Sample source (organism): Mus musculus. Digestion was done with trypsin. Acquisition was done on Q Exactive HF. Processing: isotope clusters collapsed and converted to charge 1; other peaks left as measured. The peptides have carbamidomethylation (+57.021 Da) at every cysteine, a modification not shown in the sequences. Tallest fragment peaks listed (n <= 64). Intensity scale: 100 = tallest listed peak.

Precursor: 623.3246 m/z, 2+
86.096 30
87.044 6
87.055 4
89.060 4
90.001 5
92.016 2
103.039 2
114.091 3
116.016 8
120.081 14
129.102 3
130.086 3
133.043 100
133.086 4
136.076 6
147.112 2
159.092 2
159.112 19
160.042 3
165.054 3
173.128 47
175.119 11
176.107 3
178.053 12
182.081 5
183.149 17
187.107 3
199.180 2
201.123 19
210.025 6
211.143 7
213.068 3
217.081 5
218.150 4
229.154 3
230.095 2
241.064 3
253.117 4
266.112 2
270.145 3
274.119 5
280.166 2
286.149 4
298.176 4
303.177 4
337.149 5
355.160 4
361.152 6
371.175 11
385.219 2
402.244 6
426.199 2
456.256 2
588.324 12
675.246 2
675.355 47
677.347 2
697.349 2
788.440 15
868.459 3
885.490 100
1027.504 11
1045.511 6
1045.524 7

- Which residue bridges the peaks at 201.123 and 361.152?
  Measured gap 160.029 versus residue mass 160.031: a match to cysteine (C) with carbamidomethylation.

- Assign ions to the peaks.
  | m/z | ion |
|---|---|
| 175.119 | y1 |
| 303.177 | y2 |
| 402.244 | y3 |
| 588.324 | y4 |
| 675.355 | y5 |
| 788.440 | y6 |
| 885.490 | y7 |
| 1045.524 | y8 |
| 201.123 | b2 |
| 361.152 | b3 |
| 286.149 | y2-NH3 |
| 385.219 | y3-NH3 |
| 868.459 | y7-NH3 |
| 1027.504 | y8-H2O |
| 173.128 | a2 |
| 183.149 | int PI-CO |
| 211.143 | int PI |
| 274.119 | int LC |
| 280.166 | int PIS-H2O |
| 298.176 | int PIS |
| 371.175 | int LCP |
| 86.096 | immonium L/I |
| 133.043 | immonium C(cam) |
| 159.092 | immonium W |

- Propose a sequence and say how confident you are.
  SLCPISWVQR (prob. 99%)